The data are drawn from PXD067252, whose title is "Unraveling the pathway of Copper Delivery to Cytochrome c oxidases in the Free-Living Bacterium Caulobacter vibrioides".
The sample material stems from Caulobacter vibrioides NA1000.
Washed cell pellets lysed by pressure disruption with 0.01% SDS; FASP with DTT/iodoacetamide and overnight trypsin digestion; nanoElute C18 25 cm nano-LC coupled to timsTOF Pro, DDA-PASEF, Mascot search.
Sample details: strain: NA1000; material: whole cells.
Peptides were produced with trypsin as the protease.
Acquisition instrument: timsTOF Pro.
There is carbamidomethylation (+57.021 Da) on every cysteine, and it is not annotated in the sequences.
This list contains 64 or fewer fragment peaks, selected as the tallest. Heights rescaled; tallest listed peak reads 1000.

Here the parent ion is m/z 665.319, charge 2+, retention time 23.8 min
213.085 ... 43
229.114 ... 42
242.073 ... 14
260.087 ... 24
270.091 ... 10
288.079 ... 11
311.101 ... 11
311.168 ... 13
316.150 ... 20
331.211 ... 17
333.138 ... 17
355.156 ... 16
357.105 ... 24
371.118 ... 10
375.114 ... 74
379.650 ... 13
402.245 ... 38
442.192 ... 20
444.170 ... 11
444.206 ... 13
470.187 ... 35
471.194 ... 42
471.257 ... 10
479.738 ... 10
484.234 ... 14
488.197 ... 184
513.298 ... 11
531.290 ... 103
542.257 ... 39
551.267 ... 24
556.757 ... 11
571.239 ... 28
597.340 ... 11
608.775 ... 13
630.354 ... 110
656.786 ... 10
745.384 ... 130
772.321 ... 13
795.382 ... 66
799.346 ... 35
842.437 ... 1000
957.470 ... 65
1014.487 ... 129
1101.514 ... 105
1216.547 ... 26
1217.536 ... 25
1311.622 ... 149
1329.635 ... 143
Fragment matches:
y3 +GVR: 331.21
y4 +A: 402.25
y5 +E: 531.29
y6 +V: 630.35
y7 +D: 745.38
y8 +P: 842.44
y9 +D: 957.47
y10 +G: 1014.49
y11 +S: 1101.51
y11++: 551.27
y12 +D: 1216.55
y12++: 608.78
b3 +LDS: 316.15
b5 +GD: 488.20
b8 +PDV: 799.35
y11-H2O++: 542.26
b4-H2O: 355.16
b5-H2O: 470.19
p: 1329.64
internal-DP: 213.09
internal-DSG: 260.09
internal-DSGD: 375.11
Best hit: LDSGDPDVEAGVR (confidence 99%)
Mods: none
Molecular formula: C54H88N16O23
Backbone bonds with an ion: 10 of 12
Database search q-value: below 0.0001
Residues the ladder does not order: G11-R13